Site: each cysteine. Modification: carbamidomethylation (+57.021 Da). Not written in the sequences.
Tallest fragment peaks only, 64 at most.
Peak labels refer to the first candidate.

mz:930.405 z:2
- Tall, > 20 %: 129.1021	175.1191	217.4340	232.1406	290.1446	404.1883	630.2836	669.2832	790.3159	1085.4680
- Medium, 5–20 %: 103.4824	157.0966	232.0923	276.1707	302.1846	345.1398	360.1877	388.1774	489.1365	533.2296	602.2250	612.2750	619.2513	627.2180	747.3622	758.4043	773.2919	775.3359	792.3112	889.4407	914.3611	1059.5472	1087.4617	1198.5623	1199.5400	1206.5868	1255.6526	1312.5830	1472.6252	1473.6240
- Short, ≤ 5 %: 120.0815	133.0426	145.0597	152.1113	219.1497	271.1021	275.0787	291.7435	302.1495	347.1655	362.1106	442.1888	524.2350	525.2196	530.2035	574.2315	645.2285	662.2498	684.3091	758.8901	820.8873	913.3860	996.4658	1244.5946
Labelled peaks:
y1	175.12
y2	232.14
y3	347.17
y4	404.19
y5	533.23
y6	630.28
y7	790.32
y10	1085.47
y11	1198.56
y12	1312.58
y13	1472.63
b2	157.10
b5	388.18
b7	662.25
b8	775.34
y6-H2O	612.28
y7-NH3	773.29
b6-H2O	530.20
b7-NH3	645.23
a2	129.10
a5	360.19
SG internal	145.06
SGS internal	232.09
CN internal	275.08
SCN internal	362.11
immonium C(cam)	133.04
y13 13C	1473.62
Best candidate: GVSGSCNID[Dehydrated]VVCPEGDGR
Probability correct: 85%
Chemical formula: C73H118N24O29S2 | Explained intensity: 62% | Bonds covered: 12 of 17 | Species: Achromobacter lyticus | Observed mass: 1858.795 Da | Residues whose order the peaks leave open: G1-V2, S3-S5, D9-V11

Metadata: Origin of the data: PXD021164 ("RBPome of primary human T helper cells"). Organism of origin: Homo sapiens. Experimental condition: material: CD4+ T helper cells (TH0 culture); treatment: UV crosslinking; extract: oligo-dT RNA interactome capture eluate, RNase treated. Protease: trypsin. Instrument: Q Exactive HF, HCD.